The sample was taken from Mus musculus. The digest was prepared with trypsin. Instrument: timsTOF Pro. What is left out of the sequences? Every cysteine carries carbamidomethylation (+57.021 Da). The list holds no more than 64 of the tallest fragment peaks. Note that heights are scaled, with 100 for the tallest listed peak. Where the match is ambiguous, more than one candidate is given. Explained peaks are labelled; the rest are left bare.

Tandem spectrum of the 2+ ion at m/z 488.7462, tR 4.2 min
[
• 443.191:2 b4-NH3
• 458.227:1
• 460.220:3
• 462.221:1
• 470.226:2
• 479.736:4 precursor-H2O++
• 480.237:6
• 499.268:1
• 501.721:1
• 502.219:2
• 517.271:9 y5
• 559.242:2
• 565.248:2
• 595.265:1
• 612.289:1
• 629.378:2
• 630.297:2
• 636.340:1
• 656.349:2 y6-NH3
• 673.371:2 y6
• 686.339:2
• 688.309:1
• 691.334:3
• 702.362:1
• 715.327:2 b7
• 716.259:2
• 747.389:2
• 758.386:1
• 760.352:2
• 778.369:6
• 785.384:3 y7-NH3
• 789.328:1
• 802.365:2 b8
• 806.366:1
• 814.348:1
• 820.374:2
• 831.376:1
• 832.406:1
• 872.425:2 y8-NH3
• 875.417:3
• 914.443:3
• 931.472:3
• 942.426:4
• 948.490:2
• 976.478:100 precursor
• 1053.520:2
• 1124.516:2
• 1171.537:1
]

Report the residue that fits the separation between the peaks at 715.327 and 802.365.
Delta = 87.038; match: serine (S) (residue mass 87.032).

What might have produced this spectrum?
1) SSERPGTSR (confident)

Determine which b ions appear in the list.
b7 and b8.

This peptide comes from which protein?
Activating molecule in BECN1-regulated autophagy protein 1 (Ambra1, A2AH22), residues 1066 to 1074.

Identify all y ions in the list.
y5 and y6.

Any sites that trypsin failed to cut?
Missed cleavages: none.